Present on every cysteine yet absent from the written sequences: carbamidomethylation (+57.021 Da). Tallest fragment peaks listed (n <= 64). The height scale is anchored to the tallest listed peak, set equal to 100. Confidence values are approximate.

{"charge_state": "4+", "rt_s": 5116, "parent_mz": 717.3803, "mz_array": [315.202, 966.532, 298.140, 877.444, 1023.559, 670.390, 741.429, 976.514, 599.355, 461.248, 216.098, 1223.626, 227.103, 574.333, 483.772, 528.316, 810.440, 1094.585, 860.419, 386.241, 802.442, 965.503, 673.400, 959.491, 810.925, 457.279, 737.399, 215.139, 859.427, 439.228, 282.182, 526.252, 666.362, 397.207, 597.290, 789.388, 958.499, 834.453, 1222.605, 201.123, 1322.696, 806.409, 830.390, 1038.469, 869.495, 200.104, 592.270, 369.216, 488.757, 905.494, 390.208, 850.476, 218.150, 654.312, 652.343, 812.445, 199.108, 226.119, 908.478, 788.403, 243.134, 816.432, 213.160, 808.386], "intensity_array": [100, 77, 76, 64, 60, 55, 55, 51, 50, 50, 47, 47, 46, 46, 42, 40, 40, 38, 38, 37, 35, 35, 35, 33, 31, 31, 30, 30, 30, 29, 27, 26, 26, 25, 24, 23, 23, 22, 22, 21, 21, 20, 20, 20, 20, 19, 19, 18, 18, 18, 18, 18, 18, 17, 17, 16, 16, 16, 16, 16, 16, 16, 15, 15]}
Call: TNVNYTLAVISAPEAVEAGPGAAAAAAAPAK
Probability: 99%
Other candidates: none in contention
PTMs: none
Molecular formula: C126H204N34O42
Monoisotopic mass: 2865.4872 Da
Share of listed intensity explained: 69%
Source protein: Large ribosomal subunit protein bL25 (rplY, Q1D293)
Protein positions: 174-204
Neutral mass: 2865.492 Da
Residues whose order the peaks leave open: T1-N2, V3-Y5, T6-L7, I10-A15, G21-A22, A30-K31
Peaks accounted for: 199.108 int(PE-CO); 201.123 y2-NH3; 213.160 int(VI); 215.139 int(TL); 216.098 b2; 218.150 y2; 226.119 int(AGP); 227.103 int(PE); 298.140 b3-NH3; 315.202 y3; 369.216 y4-NH3; 386.241 y4; 397.207 int(PEAV); 439.228 int(PGAAAA); 457.279 y5; 483.772 y12²⁺; 526.252 int(PEAVE); 528.316 y6; 592.270 b5; 597.290 int(PEAVEA); 599.355 y7; 670.390 y8; 741.429 y9; 788.403 b7-H2O; 789.388 b7-NH3; 806.409 b7; 859.427 b8-H2O; 860.419 b8-NH3; 869.495 y11; 877.444 b8; 958.499 b9-H2O; 959.491 b9-NH3; 966.532 y12; 976.514 b9; 1023.559 y13; 1094.585 y14; 1223.626 y15; 1322.696 y16
Another precursor seems to contribute: AQSSDEIVVGAEYEVLANTR (3+, m/z 717.69): 200.104 b2; 390.208 y3; 461.248 y4; 574.333 y5; 673.400 y6; 802.442 y7; 830.390 b8; 965.503 y8; 1222.605 y11

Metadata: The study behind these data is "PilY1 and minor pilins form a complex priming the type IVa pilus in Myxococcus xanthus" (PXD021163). The sample comes from Myxococcus xanthus DK 1622. Sample details: strain: DK1622 derivative. The protease here was trypsin. Acquisition was done on Q Exactive.